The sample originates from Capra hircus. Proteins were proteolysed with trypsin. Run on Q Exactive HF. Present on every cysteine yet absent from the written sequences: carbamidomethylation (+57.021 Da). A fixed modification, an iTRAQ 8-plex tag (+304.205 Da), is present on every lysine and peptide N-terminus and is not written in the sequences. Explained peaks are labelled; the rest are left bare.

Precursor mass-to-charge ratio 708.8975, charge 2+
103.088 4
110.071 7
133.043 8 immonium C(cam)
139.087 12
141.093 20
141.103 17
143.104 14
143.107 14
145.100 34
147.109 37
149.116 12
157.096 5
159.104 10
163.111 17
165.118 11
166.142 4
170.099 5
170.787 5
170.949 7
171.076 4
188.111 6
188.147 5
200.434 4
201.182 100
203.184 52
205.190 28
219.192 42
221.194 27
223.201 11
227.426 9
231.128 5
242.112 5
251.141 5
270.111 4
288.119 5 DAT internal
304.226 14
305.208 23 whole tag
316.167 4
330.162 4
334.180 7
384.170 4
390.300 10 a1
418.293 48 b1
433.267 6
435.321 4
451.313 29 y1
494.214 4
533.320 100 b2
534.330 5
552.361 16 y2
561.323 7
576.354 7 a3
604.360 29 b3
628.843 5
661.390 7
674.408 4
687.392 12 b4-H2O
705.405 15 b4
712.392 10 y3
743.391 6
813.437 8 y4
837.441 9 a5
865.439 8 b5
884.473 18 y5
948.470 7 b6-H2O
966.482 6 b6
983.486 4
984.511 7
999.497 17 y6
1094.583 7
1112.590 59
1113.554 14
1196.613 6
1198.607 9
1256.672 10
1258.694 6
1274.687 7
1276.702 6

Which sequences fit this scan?
LDATCTK
Confidence: 99%
Lower-ranked matches: none in contention